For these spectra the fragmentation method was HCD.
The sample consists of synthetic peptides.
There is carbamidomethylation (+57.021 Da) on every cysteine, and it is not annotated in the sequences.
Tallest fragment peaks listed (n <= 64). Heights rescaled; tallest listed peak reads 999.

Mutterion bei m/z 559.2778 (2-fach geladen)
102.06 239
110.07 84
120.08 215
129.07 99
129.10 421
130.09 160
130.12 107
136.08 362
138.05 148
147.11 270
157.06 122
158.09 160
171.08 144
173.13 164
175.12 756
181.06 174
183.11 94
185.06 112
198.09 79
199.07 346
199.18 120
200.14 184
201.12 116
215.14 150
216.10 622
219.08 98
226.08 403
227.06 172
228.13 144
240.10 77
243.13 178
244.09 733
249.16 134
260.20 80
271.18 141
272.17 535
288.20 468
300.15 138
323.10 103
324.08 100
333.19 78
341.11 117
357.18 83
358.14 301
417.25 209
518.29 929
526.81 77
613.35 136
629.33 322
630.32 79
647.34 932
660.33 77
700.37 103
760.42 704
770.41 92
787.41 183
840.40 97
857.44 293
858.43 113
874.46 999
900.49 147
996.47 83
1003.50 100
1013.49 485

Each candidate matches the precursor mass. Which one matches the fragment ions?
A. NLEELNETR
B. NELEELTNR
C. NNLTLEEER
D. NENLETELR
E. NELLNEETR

Candidate D.

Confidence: very high
Fragment matches: 102.06 = Imm-E; 158.09 = y1-NH3; 175.12 = y1; 200.14 = NL-CO internal; 215.14 = LE-CO internal; 216.10 = a2; 226.08 = b2-H2O; 227.06 = b2-NH3; 228.13 = NL internal; 243.13 = LE internal; 244.09 = b2; 271.18 = y2-NH3; 288.20 = y2; 341.11 = b3-NH3; 357.18 = ENL internal; 358.14 = b3; 417.25 = y3; 518.29 = y4; 629.33 = y5-H2O; 647.34 = y5; 760.42 = y6; 857.44 = y7-NH3; 874.46 = y7; 1003.50 = y8